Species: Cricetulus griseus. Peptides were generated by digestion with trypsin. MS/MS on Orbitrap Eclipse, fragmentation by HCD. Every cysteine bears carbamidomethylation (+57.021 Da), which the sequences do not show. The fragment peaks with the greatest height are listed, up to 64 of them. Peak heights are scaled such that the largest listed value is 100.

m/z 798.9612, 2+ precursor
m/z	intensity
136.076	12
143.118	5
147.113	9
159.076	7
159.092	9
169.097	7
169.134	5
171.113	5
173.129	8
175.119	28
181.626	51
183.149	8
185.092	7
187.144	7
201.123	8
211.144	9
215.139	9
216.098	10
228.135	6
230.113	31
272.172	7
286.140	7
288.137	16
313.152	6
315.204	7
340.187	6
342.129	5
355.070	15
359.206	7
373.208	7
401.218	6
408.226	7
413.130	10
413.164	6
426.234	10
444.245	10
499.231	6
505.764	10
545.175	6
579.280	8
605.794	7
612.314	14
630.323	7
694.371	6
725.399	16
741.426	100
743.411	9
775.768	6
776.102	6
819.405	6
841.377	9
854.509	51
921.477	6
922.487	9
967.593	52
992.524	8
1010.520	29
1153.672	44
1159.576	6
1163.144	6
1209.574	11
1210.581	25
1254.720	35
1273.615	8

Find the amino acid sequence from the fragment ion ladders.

The precursor ion at m/z 798.9612 carries charge 2+, so its neutral mass is 1595.908 Da.

y series from the C-terminal end, starting value H2O + H+ (19.018):
y1 175.119: +156.101 = R
y2 272.172: +97.053 = P
y3 359.206: +87.034 = S
y? 741.426: +382.220 = a gap, not read here
y? 854.509: +113.083 = L/I
y? 967.593: +113.084 = L/I
y? 1153.672: +186.079 = W
y? 1254.720: +101.048 = T
Delta (MH+ - last y): 342.20 = a gap that could be R + W

In the b series, reading runs from the N-terminus and begins at a proton (1.007):
b2 159.076: +158.069 = a gap that could be A + S, or G + T
b3 230.113: +71.037 = A
b5 444.245: +214.132 = a gap that could be L/I + T
b6 630.323: +186.078 = W
b7 743.411: +113.088 = L/I

From b 230.113, y 1254.720 and the neutral mass: 113.09 = L/I

Partial sequence: (158.069 Da)ALTWLL(382.220 Da)SPR. Read L as L or I.

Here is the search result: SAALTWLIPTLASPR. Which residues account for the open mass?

158.069: SA, 158.069 by calculation
382.220: PTLA, 382.222 by calculation
Calculated mass 1595.904 Da; observed 1595.908 Da.

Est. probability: 99%
Peaks accounted for: 175.119 y1, 272.172 y2, 359.206 y3, 741.426 y7, 854.509 y8, 967.593 y9, 1153.672 y10, 1254.720 y11, 159.076 b2, 230.113 b3, 444.245 b5, 630.323 b6, 743.411 b7, 426.234 b5-H2O, 612.314 b6-H2O, 725.399 b7-H2O, 183.149 internal IP-CO, 185.092 internal SP, 187.144 internal LT-CO, 211.144 internal IP, 215.139 internal LT, 288.137 internal TW, 373.208 internal TLAS, 401.218 internal LTW, 159.092 immonium W